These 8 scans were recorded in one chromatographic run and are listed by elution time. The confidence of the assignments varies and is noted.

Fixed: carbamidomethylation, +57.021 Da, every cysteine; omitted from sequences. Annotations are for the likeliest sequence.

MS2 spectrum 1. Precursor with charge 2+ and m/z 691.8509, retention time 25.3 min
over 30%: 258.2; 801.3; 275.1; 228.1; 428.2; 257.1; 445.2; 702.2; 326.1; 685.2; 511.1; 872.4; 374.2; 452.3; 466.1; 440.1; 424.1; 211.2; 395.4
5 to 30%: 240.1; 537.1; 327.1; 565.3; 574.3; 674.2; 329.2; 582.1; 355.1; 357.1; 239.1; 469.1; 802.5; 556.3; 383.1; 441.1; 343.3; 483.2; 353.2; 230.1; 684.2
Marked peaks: y7 = 801.3 | y2 = 275.1 | b2 = 228.1 | y2-H2O = 257.1 | y4 = 445.2 | y6 = 702.2 | b3-NH3 = 326.1 | b5 = 511.1 | y8 = 872.4 | y3 = 374.2 | b4 = 440.1 | y5 = 574.3 | b6 = 582.1 | y3-NH3 = 357.1 | y7 13C = 802.5 | y5-H2O = 556.3 | a5 = 483.2 | y6-H2O = 684.2
Match: LNDN(-17.03)AAVQEAVQK
Est. probability: 60%
Alternative assignments: LN(-17.03)DNAAVQEAVQK (10%)

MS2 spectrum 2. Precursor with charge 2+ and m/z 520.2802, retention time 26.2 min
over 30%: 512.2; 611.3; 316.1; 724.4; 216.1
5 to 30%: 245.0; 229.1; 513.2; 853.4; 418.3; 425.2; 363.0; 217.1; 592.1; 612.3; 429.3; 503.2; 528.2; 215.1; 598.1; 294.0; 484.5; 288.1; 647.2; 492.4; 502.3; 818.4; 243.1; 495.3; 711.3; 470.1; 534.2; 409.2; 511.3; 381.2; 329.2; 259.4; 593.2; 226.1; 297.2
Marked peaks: y4 = 512.2 | y5 = 611.3 | b3 = 316.1 | y6 = 724.4 | y4 13C = 513.2 | y7 = 853.4 | y3 = 425.2 | y5 13C = 612.3 | b4 = 429.3 | b5 = 528.2 | y2 = 288.1
Match: ADQ(+0.98)LVSHLR
Est. probability: 98%
Error: +0.0 ppm

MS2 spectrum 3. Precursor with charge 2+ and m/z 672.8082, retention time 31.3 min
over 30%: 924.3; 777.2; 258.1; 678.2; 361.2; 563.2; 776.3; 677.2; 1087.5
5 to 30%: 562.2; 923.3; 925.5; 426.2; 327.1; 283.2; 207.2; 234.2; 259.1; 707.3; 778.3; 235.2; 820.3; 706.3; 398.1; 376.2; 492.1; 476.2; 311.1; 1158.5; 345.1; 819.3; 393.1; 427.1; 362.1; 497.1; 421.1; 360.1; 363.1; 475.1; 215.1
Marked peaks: y8 = 924.3 | y7 = 777.2 | b3 = 258.1 | y6 = 678.2 | y3 = 361.2 | y5 = 563.2 | y9 = 1087.5 | y8 13C = 925.5 | y7 13C = 778.3 | y4 = 476.2 | y10 = 1158.5 | a4 = 393.1 | y3 13C = 362.1 | b4 = 421.1
Match: GEAYFVDSN(+0.98)SVR
Est. probability: 90%
Error: +1.8 ppm

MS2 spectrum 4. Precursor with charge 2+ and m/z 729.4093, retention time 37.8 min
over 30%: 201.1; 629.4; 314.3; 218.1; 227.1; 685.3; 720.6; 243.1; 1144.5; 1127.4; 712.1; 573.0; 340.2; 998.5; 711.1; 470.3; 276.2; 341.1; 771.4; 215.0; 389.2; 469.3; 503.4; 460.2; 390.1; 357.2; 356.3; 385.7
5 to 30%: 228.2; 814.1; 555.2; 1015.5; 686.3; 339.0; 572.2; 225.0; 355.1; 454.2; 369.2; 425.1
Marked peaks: b2 = 201.1 | y10^2 = 629.4 | b3 = 314.3 | y2 = 218.1 | precursor-H2O^2 = 720.6 | y9 = 1144.5 | b9 = 1127.4 | y9^2 or y5 = 573.0 | b8 = 998.5 | y6 = 771.4 | y4 = 460.2 | y8 = 1015.5 | b5 = 572.2 | b4-H2O = 425.1
Match: SLLEEDK(+70.04)IELAK
Est. probability: 90%
Error: +1.1 ppm

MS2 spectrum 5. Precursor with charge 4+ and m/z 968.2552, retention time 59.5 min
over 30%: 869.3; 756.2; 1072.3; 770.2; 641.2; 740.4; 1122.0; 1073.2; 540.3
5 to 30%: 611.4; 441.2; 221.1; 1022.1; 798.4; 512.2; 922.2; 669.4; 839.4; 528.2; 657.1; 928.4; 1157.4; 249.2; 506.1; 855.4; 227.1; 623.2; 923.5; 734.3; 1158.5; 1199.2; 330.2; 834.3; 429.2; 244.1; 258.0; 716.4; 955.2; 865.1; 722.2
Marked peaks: y20^2 = 1072.3 | y11^2 = 611.4 | a2 = 221.1 | y17^2 = 922.2 | y8 = 928.4 | y22^2 = 1157.4 | b2 = 249.2 | b4 = 506.1 | b6 = 734.3 | y16^2 = 865.1
Match: TFQELDVFGM(+15.99)SAITAVTAQNTLGVHGVHPLTVETLR isolated at M+1
Est. probability: 50%
Alternative assignments: TFQELDVFGM(+15.99)SAITAVTAQN(+0.98)TLGVHGVHPLTVETLR (35%); TFQELDVFGM(+15.99)SAITAVTAQ(+0.98)NTLGVHGVHPLTVETLR (5%)

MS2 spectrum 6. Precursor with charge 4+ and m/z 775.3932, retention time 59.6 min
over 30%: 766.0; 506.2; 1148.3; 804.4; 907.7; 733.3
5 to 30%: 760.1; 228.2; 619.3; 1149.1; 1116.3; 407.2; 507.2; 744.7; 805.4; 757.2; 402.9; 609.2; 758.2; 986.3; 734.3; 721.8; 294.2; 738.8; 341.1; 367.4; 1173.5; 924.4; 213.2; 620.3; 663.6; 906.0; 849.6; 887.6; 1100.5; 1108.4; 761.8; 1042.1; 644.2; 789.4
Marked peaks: y21^3 = 766.0 | y4 or b5 = 506.2 | y21^2 = 1148.3 | b8 = 804.4 | b7 = 733.3 | b6 = 619.3 | b4 = 407.2 | b15^2 = 744.7 | b8 13C = 805.4 | b8^2 = 402.9 | b7 13C = 734.3 | b7^2 = 367.4 | y8 = 924.4 | b6 13C = 620.3 | y16^2 = 906.0 | y15^2 = 849.6 | y19^2 = 1042.1 | y22^3 = 789.4
Match: HGVIVINAPN(+0.98)GNTISTAEHTFAM(+15.99)ISSLMR
Est. probability: 55%
Alternative assignments: HGVIVINAPNGN(+0.98)TISTAEHTFAMISSLM(+15.99)R (25%); HGVIVINAPNGNTISTAEHTFAM(+15.99)ISSLMR isolated at M+1 (5%)

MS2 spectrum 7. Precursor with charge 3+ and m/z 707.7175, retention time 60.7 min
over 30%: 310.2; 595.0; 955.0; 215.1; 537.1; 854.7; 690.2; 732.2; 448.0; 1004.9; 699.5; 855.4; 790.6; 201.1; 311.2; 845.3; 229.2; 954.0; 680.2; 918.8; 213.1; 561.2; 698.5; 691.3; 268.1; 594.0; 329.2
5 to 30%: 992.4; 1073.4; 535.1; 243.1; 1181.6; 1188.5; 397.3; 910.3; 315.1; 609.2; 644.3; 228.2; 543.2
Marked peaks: none made
Match: none found

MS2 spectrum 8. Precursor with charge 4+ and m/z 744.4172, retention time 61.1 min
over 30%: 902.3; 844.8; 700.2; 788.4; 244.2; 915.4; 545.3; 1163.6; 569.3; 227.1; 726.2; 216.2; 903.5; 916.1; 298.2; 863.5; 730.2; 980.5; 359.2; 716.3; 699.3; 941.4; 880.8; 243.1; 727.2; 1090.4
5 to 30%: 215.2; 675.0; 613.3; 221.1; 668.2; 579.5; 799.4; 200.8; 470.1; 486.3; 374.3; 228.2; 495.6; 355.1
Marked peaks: none made
Match: not identified

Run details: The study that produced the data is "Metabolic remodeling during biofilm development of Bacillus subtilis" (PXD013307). This one is from Bacillus subtilis subsp. subtilis NCIB 3610 = ATCC 6051 = DSM 10. Cell pellets lysed in 6 M guanidine HCl with heating, methanol precipitation, reduction/alkylation (TCEP/CAA) in urea, overnight trypsin digestion, Strata-X desalting; peptides analysed by nanoLC-MS/MS on Orbitrap instruments. Protease used: trypsin. Spectra were acquired by HCD fragmentation. Low-resolution MS/MS; allow 0.5 m/z on fragment masses.